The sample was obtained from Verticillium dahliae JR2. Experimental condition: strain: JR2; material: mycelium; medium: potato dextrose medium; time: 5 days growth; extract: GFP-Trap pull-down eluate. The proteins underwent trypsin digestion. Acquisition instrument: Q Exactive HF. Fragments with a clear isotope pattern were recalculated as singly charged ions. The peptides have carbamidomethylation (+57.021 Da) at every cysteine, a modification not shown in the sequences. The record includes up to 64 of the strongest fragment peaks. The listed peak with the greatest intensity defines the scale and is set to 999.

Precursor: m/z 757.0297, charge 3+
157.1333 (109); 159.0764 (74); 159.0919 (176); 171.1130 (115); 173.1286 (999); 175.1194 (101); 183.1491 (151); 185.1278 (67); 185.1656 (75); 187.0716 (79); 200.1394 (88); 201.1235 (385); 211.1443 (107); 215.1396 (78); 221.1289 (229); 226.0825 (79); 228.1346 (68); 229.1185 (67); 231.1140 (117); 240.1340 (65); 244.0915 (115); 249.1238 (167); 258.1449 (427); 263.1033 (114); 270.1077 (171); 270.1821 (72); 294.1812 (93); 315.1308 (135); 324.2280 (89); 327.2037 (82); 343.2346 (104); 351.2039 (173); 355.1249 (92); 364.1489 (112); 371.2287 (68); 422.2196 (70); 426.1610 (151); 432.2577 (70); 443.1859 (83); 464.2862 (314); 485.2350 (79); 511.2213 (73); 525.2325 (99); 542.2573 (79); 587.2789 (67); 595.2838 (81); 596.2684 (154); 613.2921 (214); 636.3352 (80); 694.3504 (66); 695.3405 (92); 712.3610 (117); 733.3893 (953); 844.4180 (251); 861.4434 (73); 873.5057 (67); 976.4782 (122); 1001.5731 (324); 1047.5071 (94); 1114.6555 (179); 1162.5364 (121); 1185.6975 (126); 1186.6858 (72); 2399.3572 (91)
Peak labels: y2 +FK at 294.1812, y3 +G at 351.2039, y4 +L at 464.2862, y6 +GD at 636.3352, y7 +P at 733.3893, y8 +Q at 861.4434, y9 +D at 976.4782, y10 +A at 1047.5071, y11 +D at 1162.5364, b4 at 443.1859, b5 +V at 542.2573, b6 +A at 613.2921, b7 +V at 712.3610, y8-NH3 at 844.4180, y8-H2O²⁺ at 422.2196, b2-NH3 at 226.0825, b3-NH3 at 355.1249, b4-NH3 at 426.1610, b5-NH3 at 525.2325, b6-H2O at 595.2838, b6-NH3 at 596.2684, b7-H2O at 694.3504, b7-NH3 at 695.3405, int PGD at 270.1077, int VAV at 270.1821, int NEA at 315.1308, int TFD at 364.1489, int FTFD at 511.2213, int PGDLGF at 587.2789
Proposed peptide: QNEAVAVFTFDADQPGDLGFK
Estimated confidence: very high
Alternative assignments: nothing close
Mods: none; Molecular formula: C102H149N25O34; Calculated monoisotopic mass: 2268.0699 Da; Cleavages seen: 13 of 20; Measured neutral mass: 2268.067 Da; Residues whose order the peaks leave open: Q1-A4, F8-F10, G16-D17, F20-K21